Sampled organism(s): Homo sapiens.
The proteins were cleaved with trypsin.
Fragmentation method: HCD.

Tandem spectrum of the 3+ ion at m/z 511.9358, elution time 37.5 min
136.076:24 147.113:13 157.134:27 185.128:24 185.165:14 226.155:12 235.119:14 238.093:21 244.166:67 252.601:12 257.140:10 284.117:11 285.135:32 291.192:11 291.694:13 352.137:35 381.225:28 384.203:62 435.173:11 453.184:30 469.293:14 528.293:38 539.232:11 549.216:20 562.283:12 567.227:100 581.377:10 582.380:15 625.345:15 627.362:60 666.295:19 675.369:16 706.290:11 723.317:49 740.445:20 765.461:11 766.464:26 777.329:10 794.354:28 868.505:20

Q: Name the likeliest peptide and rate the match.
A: [Carbamyl]-GHNTNVGAIVFHPK
Estimated confidence: confident, 99%

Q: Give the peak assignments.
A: 147.113: y1+, 157.134: AI-CO internal, 185.128: AI internal, 226.155: y2-H2O+, 235.119: HP internal, 238.093: b2+, 244.166: y2+, 257.140: FH-CO internal, 284.117: b5++, 285.135: FH internal, 352.137: b3+, 381.225: y3+, 384.203: VFH internal, 435.173: b4-H2O+, 453.184: b4+, 528.293: y4+, 539.232: a5+, 549.216: b5-H2O+, 567.227: b5+, 627.362: y5+, 666.295: b6+, 706.290: b7-NH3+, 723.317: b7+, 740.445: y6+, 777.329: b8-NH3+, 794.354: b8+, 868.505: y8+

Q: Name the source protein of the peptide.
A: U4/U6 small nuclear ribonucleoprotein Prp4 (PRPF4, O43172), residues 271 to 284.

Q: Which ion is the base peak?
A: m/z 567.227 represents b5+, namely the first 5 residues (GHNTN), charge 1+.